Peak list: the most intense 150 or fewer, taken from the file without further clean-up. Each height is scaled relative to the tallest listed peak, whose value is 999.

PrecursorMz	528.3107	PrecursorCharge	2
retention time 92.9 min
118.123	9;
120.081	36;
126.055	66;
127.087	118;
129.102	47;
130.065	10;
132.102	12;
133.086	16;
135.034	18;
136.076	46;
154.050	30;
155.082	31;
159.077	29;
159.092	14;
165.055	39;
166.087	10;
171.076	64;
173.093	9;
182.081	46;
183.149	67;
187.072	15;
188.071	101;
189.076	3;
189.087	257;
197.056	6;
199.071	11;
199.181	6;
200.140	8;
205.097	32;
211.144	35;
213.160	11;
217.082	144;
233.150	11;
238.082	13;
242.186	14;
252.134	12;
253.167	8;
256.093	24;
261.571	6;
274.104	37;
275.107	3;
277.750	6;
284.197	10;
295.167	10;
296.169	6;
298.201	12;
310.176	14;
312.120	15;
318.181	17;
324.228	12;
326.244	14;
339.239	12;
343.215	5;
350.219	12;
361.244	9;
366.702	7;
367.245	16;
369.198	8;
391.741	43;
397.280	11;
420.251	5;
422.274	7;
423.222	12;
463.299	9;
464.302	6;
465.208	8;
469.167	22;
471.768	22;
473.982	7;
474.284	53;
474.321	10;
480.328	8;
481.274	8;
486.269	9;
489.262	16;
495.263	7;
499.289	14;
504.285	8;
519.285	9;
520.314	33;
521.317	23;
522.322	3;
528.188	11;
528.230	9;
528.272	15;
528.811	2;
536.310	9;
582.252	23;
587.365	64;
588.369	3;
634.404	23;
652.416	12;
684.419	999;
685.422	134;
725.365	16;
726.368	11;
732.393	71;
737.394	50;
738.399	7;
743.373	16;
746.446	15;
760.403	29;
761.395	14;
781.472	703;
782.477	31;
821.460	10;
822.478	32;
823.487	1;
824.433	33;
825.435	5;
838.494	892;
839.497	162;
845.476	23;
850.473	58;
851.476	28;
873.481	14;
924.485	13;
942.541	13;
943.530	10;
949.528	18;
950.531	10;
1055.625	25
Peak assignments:
- y1 +Y, 182.081
- y2 +K, 310.176
- y4 +PL, 520.314
- y6 +PD, 732.393
- y6++, 366.702
- y7 +L, 845.476
- y8++ +P, 471.768
- b2 +LP, 211.144
- b3 +L, 324.228
- b5 +PD, 536.310
- b7 +PL, 746.446
- a2, 183.149
- immonium Y, 136.076
- y4 M+1, 521.317
- y4 M+2, 522.322
Top candidate: LPLPDPLKY
Conf.: good
PTMs: none | Calculated mass: 1054.6063 Da | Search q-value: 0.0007
Probably mixed in: SEGPPLRLW (2+), giving y1 205.097, b2 217.082, b3 274.104, y2 318.181, y3 474.284, y4 587.365, y5 684.419, b7 737.394, y6 781.472, y7 838.494, b8 850.473

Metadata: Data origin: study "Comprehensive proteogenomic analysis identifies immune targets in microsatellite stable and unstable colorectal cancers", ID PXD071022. The sample was sourced from Homo sapiens. Recorded for this sample: material: primary tumor tissue (sigmoid colon); clinical group: colon adenocarcinoma; extract: HLA class I peptides (W6/32 immunoprecipitation). These are peptides measured without any protease digest. Data acquired on Orbitrap Ascend.